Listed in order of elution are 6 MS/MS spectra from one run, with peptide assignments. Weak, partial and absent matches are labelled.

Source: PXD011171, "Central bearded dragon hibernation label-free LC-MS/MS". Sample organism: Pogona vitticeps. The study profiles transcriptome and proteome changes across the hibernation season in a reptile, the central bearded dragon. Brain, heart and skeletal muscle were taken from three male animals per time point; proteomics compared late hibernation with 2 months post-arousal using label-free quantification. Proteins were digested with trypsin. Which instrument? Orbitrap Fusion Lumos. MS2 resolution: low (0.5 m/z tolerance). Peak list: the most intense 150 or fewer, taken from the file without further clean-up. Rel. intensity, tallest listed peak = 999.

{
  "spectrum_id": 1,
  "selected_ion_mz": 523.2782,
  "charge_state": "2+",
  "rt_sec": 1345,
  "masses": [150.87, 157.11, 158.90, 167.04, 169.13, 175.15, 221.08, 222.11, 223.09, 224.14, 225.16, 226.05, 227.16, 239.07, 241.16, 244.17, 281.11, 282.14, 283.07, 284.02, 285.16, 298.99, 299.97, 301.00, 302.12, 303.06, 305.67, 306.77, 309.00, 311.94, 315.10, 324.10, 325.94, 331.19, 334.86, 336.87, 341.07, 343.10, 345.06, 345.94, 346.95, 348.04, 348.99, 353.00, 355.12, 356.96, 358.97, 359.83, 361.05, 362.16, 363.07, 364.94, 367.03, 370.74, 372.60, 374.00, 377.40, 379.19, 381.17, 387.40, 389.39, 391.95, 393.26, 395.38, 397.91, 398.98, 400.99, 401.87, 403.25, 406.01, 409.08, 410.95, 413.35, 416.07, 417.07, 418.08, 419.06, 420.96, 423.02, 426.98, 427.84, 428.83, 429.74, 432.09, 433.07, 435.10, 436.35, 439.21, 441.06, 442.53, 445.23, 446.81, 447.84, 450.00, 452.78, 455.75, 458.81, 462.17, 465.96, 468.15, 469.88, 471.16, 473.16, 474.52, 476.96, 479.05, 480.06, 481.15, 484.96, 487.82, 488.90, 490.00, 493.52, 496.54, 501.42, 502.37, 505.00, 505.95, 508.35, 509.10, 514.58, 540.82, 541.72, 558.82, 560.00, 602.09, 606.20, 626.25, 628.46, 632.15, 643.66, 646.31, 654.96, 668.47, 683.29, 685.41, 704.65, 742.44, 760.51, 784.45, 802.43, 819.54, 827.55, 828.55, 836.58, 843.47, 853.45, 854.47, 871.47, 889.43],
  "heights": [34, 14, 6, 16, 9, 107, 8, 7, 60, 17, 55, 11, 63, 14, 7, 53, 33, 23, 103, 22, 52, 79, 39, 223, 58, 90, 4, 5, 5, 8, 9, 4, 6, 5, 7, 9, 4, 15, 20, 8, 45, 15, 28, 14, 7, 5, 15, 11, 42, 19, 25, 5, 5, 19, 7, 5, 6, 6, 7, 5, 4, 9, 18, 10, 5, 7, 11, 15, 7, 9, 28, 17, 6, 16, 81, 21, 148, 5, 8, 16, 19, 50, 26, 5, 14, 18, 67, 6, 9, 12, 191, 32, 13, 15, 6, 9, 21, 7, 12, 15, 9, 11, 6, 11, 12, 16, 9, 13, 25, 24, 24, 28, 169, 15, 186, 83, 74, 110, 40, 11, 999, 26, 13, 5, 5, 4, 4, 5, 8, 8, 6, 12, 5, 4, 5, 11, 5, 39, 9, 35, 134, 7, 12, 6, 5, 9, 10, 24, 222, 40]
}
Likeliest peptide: no peptide assigned

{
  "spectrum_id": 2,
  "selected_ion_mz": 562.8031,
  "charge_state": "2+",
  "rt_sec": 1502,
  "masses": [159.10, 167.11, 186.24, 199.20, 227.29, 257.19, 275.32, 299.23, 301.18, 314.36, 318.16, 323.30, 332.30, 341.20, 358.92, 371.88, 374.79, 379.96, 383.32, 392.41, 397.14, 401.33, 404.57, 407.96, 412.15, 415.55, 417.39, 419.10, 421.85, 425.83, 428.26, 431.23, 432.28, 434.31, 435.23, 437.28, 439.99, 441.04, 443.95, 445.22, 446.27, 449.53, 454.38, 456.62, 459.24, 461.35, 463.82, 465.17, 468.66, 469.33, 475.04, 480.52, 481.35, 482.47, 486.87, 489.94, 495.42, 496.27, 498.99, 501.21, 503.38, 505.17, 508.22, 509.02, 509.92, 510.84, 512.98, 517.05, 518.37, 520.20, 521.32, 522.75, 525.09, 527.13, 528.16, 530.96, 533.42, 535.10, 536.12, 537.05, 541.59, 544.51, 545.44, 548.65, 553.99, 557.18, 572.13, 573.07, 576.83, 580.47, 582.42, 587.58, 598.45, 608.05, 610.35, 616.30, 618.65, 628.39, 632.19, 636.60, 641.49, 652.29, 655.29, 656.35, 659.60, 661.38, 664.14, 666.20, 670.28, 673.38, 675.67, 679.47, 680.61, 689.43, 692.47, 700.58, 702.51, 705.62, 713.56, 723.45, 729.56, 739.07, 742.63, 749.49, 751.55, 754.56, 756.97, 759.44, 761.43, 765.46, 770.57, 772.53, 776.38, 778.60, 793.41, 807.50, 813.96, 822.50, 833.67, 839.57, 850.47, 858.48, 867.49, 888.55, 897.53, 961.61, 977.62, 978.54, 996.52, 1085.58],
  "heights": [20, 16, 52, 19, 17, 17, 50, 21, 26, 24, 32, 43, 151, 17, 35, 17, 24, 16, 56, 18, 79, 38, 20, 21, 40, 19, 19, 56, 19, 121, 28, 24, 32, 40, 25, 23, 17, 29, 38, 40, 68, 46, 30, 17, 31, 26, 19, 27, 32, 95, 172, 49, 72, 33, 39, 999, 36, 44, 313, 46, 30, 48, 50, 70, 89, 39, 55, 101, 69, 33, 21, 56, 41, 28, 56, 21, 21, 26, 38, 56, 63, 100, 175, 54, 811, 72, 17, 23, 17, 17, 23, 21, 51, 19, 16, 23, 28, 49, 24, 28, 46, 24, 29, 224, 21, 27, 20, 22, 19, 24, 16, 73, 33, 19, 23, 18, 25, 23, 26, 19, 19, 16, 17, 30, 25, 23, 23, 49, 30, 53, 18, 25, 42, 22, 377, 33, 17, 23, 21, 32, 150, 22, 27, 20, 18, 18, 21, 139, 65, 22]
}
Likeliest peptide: not identified

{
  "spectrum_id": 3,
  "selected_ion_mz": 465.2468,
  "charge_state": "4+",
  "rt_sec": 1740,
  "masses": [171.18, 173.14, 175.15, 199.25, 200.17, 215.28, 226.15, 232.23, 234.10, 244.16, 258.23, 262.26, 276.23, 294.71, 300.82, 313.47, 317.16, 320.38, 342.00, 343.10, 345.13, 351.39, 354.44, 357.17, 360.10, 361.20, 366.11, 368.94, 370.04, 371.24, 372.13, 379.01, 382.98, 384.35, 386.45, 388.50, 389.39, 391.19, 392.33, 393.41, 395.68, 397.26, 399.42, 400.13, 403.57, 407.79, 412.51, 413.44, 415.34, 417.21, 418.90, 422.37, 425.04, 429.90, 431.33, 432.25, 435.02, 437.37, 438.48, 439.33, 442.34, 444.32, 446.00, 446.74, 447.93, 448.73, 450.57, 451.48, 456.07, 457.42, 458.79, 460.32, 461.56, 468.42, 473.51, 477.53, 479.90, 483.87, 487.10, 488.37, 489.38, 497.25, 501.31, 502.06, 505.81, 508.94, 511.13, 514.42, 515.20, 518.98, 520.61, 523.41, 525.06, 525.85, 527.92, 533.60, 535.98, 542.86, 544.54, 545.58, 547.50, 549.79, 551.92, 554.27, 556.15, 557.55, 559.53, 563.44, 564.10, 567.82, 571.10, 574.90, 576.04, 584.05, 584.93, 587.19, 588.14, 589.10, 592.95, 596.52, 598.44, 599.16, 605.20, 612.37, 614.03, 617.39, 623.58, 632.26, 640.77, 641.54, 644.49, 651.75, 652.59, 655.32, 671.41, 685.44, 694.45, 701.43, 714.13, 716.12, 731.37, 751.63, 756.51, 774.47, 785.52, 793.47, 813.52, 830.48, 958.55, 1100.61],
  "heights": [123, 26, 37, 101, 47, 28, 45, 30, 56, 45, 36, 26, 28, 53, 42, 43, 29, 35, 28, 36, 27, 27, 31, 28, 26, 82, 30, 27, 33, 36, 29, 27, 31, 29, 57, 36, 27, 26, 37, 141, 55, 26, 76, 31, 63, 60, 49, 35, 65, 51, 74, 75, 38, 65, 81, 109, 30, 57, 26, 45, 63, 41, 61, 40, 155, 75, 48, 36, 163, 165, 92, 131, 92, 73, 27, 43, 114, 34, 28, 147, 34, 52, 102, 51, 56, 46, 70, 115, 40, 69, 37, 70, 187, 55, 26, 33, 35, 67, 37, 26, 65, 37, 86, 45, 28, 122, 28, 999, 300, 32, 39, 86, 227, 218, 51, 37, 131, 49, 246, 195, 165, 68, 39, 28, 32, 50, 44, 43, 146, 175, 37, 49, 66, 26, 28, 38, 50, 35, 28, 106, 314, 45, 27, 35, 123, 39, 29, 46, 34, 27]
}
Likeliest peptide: no peptide assigned

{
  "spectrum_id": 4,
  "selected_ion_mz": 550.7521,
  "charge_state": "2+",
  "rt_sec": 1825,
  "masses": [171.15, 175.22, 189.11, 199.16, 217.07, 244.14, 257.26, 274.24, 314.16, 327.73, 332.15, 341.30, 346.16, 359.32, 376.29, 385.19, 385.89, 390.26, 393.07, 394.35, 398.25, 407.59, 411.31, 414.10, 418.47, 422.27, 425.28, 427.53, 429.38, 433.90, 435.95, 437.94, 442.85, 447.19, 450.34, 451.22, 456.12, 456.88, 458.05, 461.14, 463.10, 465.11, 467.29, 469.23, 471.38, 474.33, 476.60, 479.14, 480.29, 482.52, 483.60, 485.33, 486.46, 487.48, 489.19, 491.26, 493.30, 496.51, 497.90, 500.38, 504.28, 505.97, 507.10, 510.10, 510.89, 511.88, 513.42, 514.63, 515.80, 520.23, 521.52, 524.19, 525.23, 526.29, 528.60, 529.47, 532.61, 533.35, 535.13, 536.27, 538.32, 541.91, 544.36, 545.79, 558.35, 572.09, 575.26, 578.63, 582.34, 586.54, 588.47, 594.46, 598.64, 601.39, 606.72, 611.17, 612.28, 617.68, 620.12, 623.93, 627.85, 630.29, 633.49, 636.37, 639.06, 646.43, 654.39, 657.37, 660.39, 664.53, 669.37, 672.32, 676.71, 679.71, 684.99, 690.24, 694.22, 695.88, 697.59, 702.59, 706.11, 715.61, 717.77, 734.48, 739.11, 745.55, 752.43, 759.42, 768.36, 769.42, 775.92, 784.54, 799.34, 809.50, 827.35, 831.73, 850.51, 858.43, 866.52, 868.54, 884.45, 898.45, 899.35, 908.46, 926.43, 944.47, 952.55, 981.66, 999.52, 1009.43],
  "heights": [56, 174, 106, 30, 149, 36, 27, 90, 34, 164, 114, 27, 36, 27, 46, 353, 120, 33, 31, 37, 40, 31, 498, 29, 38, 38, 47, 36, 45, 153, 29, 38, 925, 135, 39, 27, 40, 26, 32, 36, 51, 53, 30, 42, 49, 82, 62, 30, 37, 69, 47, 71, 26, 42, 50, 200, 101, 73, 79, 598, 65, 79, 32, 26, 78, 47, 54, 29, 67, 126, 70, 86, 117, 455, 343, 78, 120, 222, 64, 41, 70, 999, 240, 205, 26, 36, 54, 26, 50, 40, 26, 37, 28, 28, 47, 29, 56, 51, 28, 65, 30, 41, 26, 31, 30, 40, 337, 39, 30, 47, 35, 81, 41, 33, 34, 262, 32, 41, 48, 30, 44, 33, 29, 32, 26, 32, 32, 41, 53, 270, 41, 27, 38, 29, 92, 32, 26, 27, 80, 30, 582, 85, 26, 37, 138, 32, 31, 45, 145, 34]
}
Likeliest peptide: no reliable match

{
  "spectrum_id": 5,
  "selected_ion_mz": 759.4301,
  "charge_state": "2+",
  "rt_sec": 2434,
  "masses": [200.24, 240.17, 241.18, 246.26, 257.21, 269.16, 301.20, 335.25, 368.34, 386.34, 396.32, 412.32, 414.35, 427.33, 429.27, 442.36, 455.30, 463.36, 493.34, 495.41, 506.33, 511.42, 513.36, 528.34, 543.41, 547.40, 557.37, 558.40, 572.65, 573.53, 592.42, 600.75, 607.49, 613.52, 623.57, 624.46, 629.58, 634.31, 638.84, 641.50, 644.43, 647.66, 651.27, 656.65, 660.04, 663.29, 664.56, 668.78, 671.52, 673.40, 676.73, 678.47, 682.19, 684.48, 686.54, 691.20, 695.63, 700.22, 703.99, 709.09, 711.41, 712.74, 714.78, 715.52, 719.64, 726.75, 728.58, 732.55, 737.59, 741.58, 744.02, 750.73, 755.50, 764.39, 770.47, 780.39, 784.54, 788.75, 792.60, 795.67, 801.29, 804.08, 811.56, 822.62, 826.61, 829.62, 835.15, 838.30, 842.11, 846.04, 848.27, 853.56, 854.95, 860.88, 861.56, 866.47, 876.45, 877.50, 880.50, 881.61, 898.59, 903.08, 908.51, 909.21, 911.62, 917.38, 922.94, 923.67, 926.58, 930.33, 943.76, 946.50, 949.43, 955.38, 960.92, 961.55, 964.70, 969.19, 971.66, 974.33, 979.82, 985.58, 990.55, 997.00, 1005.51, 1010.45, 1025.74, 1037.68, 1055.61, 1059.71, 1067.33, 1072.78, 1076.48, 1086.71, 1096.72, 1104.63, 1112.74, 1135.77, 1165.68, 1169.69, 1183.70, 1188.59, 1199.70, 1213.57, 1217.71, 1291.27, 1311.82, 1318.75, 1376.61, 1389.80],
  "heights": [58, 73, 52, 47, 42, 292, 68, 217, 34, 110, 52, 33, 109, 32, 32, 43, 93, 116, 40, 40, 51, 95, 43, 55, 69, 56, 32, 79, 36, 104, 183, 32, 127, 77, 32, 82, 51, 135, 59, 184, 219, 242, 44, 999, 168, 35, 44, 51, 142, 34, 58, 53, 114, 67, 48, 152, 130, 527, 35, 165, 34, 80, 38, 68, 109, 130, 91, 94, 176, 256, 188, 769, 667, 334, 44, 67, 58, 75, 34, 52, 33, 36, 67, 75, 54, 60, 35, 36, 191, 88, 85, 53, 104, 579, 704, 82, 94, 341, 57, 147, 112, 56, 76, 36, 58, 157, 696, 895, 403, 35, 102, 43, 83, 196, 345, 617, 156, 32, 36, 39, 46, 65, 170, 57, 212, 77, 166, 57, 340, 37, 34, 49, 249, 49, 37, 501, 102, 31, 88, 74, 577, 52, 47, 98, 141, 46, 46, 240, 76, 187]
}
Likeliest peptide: unknown

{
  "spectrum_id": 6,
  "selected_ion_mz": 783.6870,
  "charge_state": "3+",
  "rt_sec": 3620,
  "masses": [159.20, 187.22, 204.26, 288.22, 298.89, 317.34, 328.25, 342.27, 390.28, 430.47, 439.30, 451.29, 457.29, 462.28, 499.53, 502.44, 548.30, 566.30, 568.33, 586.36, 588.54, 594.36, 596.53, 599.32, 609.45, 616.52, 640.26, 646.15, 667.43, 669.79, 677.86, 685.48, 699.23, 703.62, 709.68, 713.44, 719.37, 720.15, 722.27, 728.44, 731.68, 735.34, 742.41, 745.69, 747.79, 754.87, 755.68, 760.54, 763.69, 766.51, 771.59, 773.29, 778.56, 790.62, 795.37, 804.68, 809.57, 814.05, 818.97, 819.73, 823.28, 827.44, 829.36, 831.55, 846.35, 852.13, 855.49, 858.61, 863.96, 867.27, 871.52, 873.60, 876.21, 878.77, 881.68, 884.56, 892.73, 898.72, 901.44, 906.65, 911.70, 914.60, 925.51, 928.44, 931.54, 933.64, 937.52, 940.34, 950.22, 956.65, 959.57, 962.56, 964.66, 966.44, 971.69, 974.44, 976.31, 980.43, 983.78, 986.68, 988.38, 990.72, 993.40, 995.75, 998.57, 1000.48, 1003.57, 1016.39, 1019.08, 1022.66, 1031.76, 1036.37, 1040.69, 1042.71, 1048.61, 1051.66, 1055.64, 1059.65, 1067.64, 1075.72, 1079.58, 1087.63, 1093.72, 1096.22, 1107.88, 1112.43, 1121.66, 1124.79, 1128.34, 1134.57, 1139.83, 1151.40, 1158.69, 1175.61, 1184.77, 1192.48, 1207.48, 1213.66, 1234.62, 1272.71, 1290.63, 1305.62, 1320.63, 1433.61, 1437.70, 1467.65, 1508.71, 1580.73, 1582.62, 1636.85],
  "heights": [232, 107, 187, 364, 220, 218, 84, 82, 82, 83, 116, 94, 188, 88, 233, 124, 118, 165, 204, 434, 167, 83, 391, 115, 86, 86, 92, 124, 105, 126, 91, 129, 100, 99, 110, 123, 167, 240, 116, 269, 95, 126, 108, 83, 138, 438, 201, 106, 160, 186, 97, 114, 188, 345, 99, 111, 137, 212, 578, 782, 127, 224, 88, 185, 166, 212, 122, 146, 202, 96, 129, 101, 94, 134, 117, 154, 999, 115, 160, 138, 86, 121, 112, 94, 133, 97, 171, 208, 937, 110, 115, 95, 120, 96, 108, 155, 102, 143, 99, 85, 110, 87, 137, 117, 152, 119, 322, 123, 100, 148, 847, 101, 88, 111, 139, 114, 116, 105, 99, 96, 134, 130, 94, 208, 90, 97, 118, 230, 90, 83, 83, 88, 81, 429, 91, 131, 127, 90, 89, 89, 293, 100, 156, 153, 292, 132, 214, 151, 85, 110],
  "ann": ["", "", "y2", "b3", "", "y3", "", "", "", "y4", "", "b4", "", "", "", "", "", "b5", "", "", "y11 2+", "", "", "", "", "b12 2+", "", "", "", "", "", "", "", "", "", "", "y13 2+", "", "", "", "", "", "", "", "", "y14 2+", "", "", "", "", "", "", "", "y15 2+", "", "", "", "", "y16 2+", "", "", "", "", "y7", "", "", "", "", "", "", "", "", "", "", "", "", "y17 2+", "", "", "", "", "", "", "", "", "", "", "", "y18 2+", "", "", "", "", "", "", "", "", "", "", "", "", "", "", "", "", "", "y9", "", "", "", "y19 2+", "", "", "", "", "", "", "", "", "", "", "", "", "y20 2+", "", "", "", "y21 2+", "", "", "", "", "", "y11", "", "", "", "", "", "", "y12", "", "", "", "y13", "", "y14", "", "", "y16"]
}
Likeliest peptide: TGEYDFGAAFDGDGDRNMILGK
Probability correct: 0.99
Calculated mass: 2348.0379 Da
Taxon: Pogona vitticeps
Stretches of unproven order: G14-D15, R16-M18, G21-K22